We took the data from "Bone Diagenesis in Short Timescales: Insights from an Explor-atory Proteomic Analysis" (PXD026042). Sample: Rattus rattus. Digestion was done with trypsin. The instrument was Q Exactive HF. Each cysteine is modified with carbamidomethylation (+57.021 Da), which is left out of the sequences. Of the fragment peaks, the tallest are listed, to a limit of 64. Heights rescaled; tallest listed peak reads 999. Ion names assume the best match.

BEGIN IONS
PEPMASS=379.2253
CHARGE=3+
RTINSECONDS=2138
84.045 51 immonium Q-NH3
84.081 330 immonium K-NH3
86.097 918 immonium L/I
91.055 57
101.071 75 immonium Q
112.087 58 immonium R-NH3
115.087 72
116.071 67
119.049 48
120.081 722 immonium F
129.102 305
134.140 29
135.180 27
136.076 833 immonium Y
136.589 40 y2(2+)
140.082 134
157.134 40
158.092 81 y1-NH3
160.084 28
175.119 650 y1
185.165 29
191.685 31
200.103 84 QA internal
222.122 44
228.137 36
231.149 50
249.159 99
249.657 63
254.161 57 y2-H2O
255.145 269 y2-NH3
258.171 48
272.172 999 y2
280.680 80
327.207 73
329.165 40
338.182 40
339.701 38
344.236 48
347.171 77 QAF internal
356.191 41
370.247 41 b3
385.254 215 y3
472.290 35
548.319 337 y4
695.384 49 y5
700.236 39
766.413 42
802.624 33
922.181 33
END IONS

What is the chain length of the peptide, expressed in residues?
9 residues long.

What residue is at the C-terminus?
R (arginine).

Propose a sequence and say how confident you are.
1) LKQAFYIPR [99%]

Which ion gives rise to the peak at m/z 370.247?
m/z 370.247 is labelled b3, which refers to the first 3 residues (LKQ), charge 1+.

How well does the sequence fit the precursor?
Error in ppm: -0.8 (calculated m/z 379.2256).